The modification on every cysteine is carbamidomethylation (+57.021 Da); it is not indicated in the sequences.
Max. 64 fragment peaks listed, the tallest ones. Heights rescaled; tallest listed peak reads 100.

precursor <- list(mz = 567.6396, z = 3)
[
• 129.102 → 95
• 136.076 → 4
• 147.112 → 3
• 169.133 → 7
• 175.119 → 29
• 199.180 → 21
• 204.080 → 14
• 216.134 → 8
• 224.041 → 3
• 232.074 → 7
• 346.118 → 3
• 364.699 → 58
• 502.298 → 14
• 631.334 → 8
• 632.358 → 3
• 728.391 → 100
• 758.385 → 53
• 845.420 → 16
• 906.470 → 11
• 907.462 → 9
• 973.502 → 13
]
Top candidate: IRMEIDSKPEVLDR (90%)
PTMs: none
Elemental formula: C72H125N21O24S
Calculated mass: 1699.8927 Da
Precursor error: +2.5 ppm
Cleavages seen: 6 of 13
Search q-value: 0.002
Taxon: Pseudomonas putida
Order not shown by the fragments: I1-D6, V11-D13
Fragment annotation: [(175.119, "y1"), (216.134, "internal-SK"), (364.699, "y6(2+)"), (502.298, "y4"), (631.334, "y5"), (728.391, "y6"), (758.385, "b6"), (845.420, "b7"), (973.502, "b8")]

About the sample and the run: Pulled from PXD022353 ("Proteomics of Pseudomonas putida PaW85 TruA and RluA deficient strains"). In terms of species, the sample is from Pseudomonas putida KT2440. Recorded for this sample: strain: PaW85 (KT2440 isogenic); material: whole cells; genotype: truA deletion; medium: M9 glucose + casamino acids; time: mid-log phase. The proteins had been digested by trypsin. The measurements were made on LTQ Orbitrap XL.